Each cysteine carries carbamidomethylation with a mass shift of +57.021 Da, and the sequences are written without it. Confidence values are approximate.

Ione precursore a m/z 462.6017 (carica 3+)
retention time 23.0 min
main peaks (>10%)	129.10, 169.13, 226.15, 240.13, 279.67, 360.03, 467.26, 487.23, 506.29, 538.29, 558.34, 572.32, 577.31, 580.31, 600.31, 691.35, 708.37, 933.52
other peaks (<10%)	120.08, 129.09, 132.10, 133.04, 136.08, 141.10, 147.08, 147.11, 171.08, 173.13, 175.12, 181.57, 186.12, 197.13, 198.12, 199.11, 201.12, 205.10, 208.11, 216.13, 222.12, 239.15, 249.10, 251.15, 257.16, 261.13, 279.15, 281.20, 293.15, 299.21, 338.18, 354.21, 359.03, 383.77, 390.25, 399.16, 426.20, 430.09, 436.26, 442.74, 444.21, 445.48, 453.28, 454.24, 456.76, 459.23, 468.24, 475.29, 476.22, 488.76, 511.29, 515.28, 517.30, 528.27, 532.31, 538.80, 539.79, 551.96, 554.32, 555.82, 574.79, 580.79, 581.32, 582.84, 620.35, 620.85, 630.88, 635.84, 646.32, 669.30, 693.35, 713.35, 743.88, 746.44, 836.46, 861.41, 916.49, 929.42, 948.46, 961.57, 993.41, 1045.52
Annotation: 338.18 -> y2 +RY; 580.31 -> y4 +IE; 708.37 -> y5 +Q; 836.46 -> y6 +K; 933.52 -> y7 +P; 467.26 -> y7++; 257.16 -> b2 +KQ; 354.21 -> b3 +P; 453.28 -> b4 +V; 691.35 -> y5-NH3; 916.49 -> y7-NH3; 620.35 -> y10-H2O++; 620.85 -> y10-NH3++; 239.15 -> b2-H2O; 240.13 -> b2-NH3; 120.08 -> b2-H2O++; 436.26 -> b4-NH3; 136.08 -> immonium Y
Rank 1: KQPVPKQIERY
Reliability: firm
PTMs: none
Molecular formula: C63H104N18O17
Theoretical neutral mass: 1384.7827 Da
Intensity explained: 23%
Cleavages seen: 7 of 10
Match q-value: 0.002
Protein match: [Pyruvate dehydrogenase (acetyl-transferring)] kinase isozyme 3, mitochondrial (PDK3, Q15120)
Measured neutral mass: 1384.783 Da
Residues whose order the peaks leave open: K1-Q2, I8-E9, R10-Y11

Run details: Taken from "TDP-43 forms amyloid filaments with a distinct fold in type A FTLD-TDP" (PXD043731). Species: Homo sapiens. Digested with chymotrypsin. MS2 spectra: HCD, acquired on Orbitrap Eclipse.